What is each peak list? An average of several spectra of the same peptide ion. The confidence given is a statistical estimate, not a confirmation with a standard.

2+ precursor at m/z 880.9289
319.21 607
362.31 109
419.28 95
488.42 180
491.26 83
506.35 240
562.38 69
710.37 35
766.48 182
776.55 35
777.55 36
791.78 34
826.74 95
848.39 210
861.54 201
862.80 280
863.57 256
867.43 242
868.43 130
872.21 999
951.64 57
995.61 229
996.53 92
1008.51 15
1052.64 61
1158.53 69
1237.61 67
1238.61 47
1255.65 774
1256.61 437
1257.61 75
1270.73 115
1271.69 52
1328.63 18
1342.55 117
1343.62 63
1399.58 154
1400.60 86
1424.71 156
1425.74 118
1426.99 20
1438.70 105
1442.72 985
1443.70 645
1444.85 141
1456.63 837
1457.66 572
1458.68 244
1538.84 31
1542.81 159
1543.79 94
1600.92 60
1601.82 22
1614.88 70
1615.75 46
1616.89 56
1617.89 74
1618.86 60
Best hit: [+304.2054]-GGSPYGAGTFAGDGSR
Confidence: firm
Modifications: an iTRAQ 8-plex tag on the N-terminus
Calculated monoisotopic mass: 1759.8432 Da
Order not fixed by the main ion series: G6-A7, G12-D13, G14-R16
Labelled peaks: 319.21 = y(3); 491.26 = y(5); 562.38 = y(6); 867.43 = y(9); 995.61 = y(11); 1158.53 = y(12); 1255.65 = y(13); 1342.55 = y(14); 1399.58 = y(15); 362.31 = b(1); 419.28 = b(2); 506.35 = b(3); 766.48 = b(5); 951.64 = b(8); 1052.64 = b(9); 1270.73 = b(11); 1442.72 = b(13); 1237.61 = y(13)-18; 488.42 = b(3)-18; 1424.71 = b(13)-18; 872.21 = precursor-18^2; 868.43 = y(9) 13C; 996.53 = y(11) 13C; 1256.61 = y(13) 13C; 1271.69 = b(11) 13C; 1343.62 = y(14) 13C; 1400.60 = y(15) 13C; 1425.74 = b(13)-18 13C; 1443.70 = b(13) 13C

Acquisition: Source species: Arabidopsis thaliana. Method used for fragmentation: CID. MS2 resolution: low (0.5 m/z tolerance).